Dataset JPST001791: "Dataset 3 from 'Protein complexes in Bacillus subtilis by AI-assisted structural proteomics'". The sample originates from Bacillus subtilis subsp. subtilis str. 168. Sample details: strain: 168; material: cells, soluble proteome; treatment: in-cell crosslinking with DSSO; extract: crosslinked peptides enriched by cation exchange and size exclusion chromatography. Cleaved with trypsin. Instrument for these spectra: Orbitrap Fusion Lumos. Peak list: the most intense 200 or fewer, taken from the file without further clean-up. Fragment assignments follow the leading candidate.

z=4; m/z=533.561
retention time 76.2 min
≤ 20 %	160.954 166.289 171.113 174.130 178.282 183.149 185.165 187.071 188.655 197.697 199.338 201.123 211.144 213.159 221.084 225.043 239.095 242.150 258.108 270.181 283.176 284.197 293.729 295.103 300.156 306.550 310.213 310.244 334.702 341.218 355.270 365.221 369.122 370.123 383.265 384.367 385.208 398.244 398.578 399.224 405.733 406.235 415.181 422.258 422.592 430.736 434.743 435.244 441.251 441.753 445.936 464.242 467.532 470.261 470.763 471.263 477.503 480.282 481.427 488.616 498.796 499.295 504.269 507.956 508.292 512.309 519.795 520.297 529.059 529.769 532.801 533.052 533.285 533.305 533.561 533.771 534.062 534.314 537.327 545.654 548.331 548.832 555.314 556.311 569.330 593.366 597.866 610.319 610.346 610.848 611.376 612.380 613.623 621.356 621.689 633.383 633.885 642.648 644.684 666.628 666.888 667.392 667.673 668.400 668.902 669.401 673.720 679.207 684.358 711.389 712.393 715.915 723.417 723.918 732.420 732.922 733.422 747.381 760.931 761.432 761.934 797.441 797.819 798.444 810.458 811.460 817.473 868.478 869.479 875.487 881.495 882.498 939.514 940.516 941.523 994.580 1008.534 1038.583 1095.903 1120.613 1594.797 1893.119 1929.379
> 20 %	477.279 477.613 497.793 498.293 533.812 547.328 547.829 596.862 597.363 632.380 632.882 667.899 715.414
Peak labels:
- 171.113: b(2)
- 185.165: int(VL-CO)
- 187.071: int(GE)
- 213.159: int(VL)
- 242.150: int(AAV)
- 258.108: int(GEA)
- 270.181: b(3)
- 284.197: int(VIA)
- 300.156: int(IGE)
- 341.218: int(AAVV)
- 355.270: a(4)
- 365.221: y(10) 3+
- 383.265: b(4)
- 385.208: int(GVLD)
- 398.244: y(11) 3+
- 398.578: y(11) 3+ isotope
- 399.224: int(LDIG)
- 405.733: y(7) 2+
- 406.235: y(7) 2+ isotope
- 415.181: int(DIGE)
- 441.251: y(8) 2+
- 441.753: y(8) 2+ isotope
- 480.282: b(5)-H2O
- 488.616: y(14) 3+
- 497.793: y(9) 2+
- 498.293: b(5)
- 499.295: b(5) isotope
- 529.059: parent-H2O 4+
- 533.561: parent 4+
- 533.812: parent 4+ isotope
- 534.062: parent 4+ 2nd isotope
- 534.314: parent 4+ 3rd isotope
- 537.327: y(4)
- 547.328: y(10) 2+
- 547.829: y(10) 2+ isotope
- 548.331: y(10) 2+ 2nd isotope
- 548.832: y(10) 2+ 3rd isotope
- 593.366: b(6)-H2O
- 596.862: y(11) 2+
- 597.363: y(11) 2+ isotope
- 597.866: y(11) 2+ 2nd isotope
- 611.376: b(6)
- 612.380: b(6) isotope
- 621.356: y(18) 3+
- 621.689: y(18) 3+ isotope
- 632.380: y(12) 2+
- 632.882: y(12) 2+ isotope
- 633.383: y(12) 2+ 2nd isotope
- 633.885: y(12) 2+ 3rd isotope
- 667.899: y(13) 2+
- 668.400: y(13) 2+ isotope
- 668.902: y(13) 2+ 2nd isotope
- 669.401: y(13) 2+ 3rd isotope
- 711.389: y(6)
- 712.393: y(6) isotope
- 723.417: y(14)-H2O 2+
- 723.918: y(14)-H2O 2+ isotope
- 732.420: y(14) 2+
- 732.922: y(14) 2+ isotope
- 733.422: y(14) 2+ 2nd isotope
- 760.931: y(15) 2+
- 761.432: y(15) 2+ isotope
- 761.934: y(15) 2+ 2nd isotope
- 797.441: b(8)
- 798.444: b(8) isotope
- 810.458: y(7)
- 811.460: y(7) isotope
- 817.473: y(16) 2+
- 868.478: b(9)
- 869.479: b(9) isotope
- 881.495: y(8)
- 882.498: y(8) isotope
- 939.514: b(10)
- 940.516: b(10) isotope
- 941.523: b(10) 2nd isotope
- 994.580: y(9)
- 1038.583: b(11)
Matches:
* IGVLDIGEAAVVIAVSSPHRK [almost certain, 99%]
Molecular formula: C95H163N27O28
Monoisotopic mass: 2130.2161 Da
Cleavages seen: 15 of 20
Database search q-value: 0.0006
Source protein: Molybdopterin synthase catalytic subunit (moaE, O31705)
Position in protein: 82-102
Precursor neutral mass: 2130.215 Da